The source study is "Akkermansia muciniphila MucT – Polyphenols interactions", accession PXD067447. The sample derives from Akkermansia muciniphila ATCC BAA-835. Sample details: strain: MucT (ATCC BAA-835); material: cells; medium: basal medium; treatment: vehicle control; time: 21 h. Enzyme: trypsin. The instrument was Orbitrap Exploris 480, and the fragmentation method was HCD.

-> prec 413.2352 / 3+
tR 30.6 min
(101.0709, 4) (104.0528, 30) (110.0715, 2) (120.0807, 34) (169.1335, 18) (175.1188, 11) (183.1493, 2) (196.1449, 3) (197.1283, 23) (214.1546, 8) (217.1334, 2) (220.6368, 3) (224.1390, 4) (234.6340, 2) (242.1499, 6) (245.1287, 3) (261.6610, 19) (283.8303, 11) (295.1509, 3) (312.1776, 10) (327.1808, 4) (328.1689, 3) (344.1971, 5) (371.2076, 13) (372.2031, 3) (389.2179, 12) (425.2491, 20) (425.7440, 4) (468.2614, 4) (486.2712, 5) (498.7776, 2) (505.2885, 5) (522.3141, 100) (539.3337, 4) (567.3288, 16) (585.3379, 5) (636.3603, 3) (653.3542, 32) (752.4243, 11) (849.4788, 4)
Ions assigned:
ion	m/z
y1	175.1188
y2	312.1776
y4	522.3141
y4^2+	261.6610
y5	653.3542
y5^2+	327.1808
y6	752.4243
y7	849.4788
y7^3+	283.8303
y8^2+	498.7776
b2	242.1499
b3	389.2179
b4	486.2712
b5	585.3379
y2-NH3	295.1509
y4-NH3	505.2885
b2-H2O	224.1390
b3-H2O	371.2076
b4-H2O	468.2614
b5-H2O	567.3288
a1	101.0709
a2	214.1546
PV-CO internal	169.1335
PV internal	197.1283
FP-CO internal	217.1334
FP internal	245.1287
PVM internal	328.1689
FPV internal	344.1971
M immonium	104.0528
H immonium	110.0715
F immonium	120.0807
Assignment: QLFPVMPLHR (prob. 99%)
Monoisotopic mass: 1236.6801 Da
Precursor mass error: +2.9 ppm
Bond coverage: 7 of 9
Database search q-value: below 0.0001
From protein: Biosynthetic arginine decarboxylase (speA, B2UM33)
Protein positions: 487-496
Observed mass: 1236.684 Da
Order not shown by the fragments: Q1-L2, P7-L8